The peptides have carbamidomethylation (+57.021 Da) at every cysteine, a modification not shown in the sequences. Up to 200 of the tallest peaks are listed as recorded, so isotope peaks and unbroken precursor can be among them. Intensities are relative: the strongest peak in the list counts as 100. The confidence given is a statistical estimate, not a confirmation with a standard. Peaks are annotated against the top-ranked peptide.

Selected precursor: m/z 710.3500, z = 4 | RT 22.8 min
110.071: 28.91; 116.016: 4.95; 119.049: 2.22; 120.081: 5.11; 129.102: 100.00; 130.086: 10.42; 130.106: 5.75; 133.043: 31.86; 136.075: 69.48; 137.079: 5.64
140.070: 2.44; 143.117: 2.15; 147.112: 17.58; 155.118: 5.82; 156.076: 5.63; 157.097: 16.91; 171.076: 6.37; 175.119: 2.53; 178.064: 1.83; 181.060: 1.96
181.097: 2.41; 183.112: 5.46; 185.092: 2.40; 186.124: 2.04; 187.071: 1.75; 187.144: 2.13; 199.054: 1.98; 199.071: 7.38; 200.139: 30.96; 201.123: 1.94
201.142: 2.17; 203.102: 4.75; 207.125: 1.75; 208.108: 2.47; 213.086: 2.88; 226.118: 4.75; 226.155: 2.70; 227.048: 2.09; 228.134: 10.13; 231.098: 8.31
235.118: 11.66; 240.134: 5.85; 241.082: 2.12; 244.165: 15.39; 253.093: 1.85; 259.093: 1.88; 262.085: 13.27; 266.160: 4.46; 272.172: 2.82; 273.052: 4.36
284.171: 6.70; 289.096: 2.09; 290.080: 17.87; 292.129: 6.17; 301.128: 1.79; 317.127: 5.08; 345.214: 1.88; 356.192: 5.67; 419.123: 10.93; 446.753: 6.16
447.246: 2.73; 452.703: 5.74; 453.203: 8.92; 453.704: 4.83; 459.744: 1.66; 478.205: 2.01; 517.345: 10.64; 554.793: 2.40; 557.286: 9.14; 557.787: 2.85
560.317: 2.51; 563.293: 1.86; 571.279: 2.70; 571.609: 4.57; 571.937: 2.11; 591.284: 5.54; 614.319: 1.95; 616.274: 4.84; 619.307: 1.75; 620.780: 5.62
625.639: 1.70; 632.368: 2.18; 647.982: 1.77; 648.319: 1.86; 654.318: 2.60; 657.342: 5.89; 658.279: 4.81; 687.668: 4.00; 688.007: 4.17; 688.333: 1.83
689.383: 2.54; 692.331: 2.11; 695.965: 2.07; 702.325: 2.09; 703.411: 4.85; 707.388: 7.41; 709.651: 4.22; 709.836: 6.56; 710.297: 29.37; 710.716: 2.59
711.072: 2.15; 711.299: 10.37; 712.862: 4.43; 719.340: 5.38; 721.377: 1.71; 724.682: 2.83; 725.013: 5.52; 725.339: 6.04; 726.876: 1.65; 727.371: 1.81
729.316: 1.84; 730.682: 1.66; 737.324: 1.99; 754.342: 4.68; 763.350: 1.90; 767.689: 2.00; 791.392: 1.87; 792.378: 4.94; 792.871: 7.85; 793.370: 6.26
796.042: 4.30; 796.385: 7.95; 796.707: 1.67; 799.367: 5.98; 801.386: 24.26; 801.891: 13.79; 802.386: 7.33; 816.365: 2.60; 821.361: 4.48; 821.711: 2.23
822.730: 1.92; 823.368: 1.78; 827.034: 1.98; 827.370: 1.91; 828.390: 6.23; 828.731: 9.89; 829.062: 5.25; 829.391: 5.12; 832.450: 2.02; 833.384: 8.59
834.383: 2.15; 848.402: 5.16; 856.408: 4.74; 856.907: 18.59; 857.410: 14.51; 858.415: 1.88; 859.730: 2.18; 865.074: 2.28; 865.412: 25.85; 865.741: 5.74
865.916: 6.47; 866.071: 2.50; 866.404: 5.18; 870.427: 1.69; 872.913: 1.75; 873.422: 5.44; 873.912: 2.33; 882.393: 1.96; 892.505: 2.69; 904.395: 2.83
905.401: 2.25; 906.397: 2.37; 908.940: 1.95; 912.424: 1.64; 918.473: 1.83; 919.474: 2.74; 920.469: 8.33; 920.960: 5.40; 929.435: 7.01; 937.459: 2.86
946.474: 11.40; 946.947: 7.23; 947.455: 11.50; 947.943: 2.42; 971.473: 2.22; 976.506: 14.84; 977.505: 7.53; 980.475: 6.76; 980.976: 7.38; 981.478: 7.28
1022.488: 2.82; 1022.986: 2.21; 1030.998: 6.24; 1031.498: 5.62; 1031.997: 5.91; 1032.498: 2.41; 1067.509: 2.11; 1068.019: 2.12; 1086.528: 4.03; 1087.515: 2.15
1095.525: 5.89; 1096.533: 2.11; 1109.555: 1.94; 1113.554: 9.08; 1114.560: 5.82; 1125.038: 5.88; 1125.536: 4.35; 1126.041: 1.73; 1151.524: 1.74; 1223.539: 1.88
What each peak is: y1 +K = 147.112 | y4 +TLR = 517.345 | y5 +D = 632.368 | y6 +A = 703.411 | y7 +E = 832.450 | y8 +S = 919.474 | y9 +G = 976.506 | y10 +H = 1113.554 | y10++ = 557.286 | y12++ +SL = 657.342 | y13++ +Q = 721.377 | y14++ +C = 801.386 | y15++ +Q = 865.412 | y16++ +Y = 946.947 | y19++ +AGL = 1067.509 | y20++ +D = 1125.038 | y21+++ +H = 796.042 | y22+++ +P = 828.390 | b2 +NL = 228.134 | b3 +Q = 356.192 | b8 = 833.384 | b9 +L = 946.474 | b11++ +YQ = 619.307 | b13++ +CQ = 763.350 | y1-H2O = 129.102 | y1-NH3 = 130.086 | y13-NH3++ = 712.862 | y14-H2O++ = 792.378 | y14-NH3++ = 792.871 | y15-H2O++ = 856.408 | y15-NH3++ = 856.907 | b8-NH3 = 816.365 | b9-NH3 = 929.435 | b13-H2O++ = 754.342 | a2 = 200.139 | a9 = 918.473 | internal-SL-H2O = 183.112 | internal-DA = 187.071 | internal-SL = 201.123 | internal-PH-CO = 207.125 | internal-QP = 226.118 | internal-PH = 235.118 | internal-HD = 253.093 | internal-QC = 289.096 | internal-YQ = 292.129 | internal-QPHD = 478.205 | internal-PHDAGL = 591.284 | imm H = 110.071 | imm C(cam) = 133.043 | imm Y = 136.075 | y1-H2O M+1 = 130.106 | imm Y M+1 = 137.079 | a2 M+1 = 201.142 | y10++ M+1 = 557.787 | y14-NH3++ M+1 = 793.370 | y14++ M+1 = 801.891 | y14++ M+2 = 802.386 | y22+++ M+1 = 828.731 | y22+++ M+2 = 829.062 | y22+++ M+3 = 829.391 | b8 M+1 = 834.383 | y15-NH3++ M+1 = 857.410 | y15++ M+1 = 865.916 | y16++ M+1 = 947.455 | y9 M+1 = 977.505 | y19++ M+1 = 1068.019 | y10 M+1 = 1114.560 | y20++ M+1 = 1125.536 | y20++ M+2 = 1126.041
Candidates:
1. NLQPHDAGLYQCQSLHGSEADTLRK	0.90
Elemental formula: C119H188N38O41S
Monoisotopic mass: 2837.3515 Da
Bonds covered: 19 of 24

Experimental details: The origin of the sample is Homo sapiens. Sample conditions: material: urine; clinical group: healthy; extract: protein fraction (ultrafiltration retentate, digested); fraction: fraction 7-9; method: LC-MS/MS, Q Exactive. Fragmentation method: HCD.